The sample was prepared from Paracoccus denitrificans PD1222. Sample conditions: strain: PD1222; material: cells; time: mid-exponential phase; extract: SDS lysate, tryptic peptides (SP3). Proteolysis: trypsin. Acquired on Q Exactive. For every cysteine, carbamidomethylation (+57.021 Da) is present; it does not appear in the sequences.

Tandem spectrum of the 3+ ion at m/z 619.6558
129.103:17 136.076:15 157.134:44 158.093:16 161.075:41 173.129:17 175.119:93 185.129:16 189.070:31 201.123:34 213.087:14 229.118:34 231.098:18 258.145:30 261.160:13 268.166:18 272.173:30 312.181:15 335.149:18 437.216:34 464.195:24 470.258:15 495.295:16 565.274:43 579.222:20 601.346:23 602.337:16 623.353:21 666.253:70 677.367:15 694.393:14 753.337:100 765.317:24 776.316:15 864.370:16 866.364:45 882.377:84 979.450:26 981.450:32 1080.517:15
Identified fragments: 175.119 y1+ | 335.149 y2+ | 464.195 y3+ | 579.222 y4+ | 666.253 y5+ | 765.317 y6+ | 866.364 y7+ | 979.450 y8+ | 185.129 b2+ | 158.093 y1-NH3+ | 157.134 a2+ | 268.166 LPG internal | 495.295 PGLLN internal | 623.353 PGLLNQ internal
Top candidate: ALPGLLNQALTVSDECR
Estimated confidence: firm, 99%
Lower-ranked matches: none close
PTMs: only the fixed ones; Formula: C78H133N23O27S; Calculated monoisotopic mass: 1855.9462 Da; Precursor error: -0.3 ppm; Intensity explained: 38%; Cleavages seen: 9 of 16; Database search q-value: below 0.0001; Protein: Glutamine--fructose-6-phosphate aminotransferase [isomerizing] (glmS, A1AZN7); Location: 435-451; Observed mass: 1855.946 Da; Order taken from the database: A1-L2, P3-A9
Probably co-isolated: GMETEVEVVEGMQFDR [z=3] - 189.070 b2+ | 437.216 y3+ | 565.274 y4+ | 753.337 y6+ | 776.316 b7+ | 882.377 y7+ | 981.450 y8+ | 1080.517 y9+